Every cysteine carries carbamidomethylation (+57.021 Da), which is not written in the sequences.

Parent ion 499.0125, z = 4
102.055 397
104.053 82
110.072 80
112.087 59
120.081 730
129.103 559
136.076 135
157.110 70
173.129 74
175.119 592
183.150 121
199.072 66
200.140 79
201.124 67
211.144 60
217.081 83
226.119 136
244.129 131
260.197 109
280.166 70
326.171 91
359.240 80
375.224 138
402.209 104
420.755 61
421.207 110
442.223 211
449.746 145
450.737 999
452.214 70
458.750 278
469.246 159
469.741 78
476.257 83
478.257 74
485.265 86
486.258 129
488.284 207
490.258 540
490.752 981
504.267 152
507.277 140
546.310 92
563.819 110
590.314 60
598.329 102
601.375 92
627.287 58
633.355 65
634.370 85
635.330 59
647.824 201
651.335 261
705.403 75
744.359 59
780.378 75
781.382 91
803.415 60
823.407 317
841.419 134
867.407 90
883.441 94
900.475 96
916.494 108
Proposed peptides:
1. KGLKEQMTPLSEFEDKL (confidence 0.99)
PTMs: none; Monoisotopic mass: 1992.0238 Da; Share of listed intensity explained: 37%; Cleavages seen: 8 of 16; Measured neutral mass: 1992.021 Da; Order not fixed by the main ion series: K1-T8, K16-L17
What each peak is: 260.197 y2, 375.224 y3, 504.267 y4, 651.335 y5, 326.171 y5²⁺, 780.378 y6, 867.407 y7, 490.752 y8²⁺, 916.494 b8, 458.750 b8²⁺, 507.277 b9²⁺, 563.819 b10²⁺, 486.258 y4-H2O, 449.746 b8-H2O²⁺, 598.329 b11-H2O²⁺, 102.055 imm E, 104.053 imm M, 120.081 imm F

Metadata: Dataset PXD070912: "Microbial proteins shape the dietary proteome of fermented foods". Sample details: material: tempeh; extract: SDS lysate, S-Trap tryptic peptides. Protein cleavage by trypsin. For these measurements the instrument was Orbitrap Exploris 480 and fragmentation was done by HCD.